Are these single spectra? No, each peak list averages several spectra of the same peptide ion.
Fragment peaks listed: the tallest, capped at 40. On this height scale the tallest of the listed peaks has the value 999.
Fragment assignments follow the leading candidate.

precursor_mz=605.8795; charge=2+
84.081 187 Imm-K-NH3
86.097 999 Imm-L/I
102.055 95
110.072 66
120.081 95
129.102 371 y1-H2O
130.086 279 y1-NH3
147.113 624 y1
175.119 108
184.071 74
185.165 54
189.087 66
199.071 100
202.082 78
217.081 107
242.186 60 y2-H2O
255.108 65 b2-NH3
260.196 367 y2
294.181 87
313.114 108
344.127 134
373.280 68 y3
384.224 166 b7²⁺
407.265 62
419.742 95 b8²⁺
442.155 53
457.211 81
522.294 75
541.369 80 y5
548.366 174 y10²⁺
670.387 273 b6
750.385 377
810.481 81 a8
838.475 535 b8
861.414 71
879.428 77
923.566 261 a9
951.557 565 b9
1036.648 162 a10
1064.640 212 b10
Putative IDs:
1. DRLTIAPALLK (99%)
Modified residues: none
Formula: C55H99N15O15
Calculated monoisotopic mass: 1209.7445 Da
Backbone bonds with an ion: 6 of 10
Residues whose order the peaks leave open: R2-A6

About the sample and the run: This one is from Escherichia coli. Fragmentation type: HCD.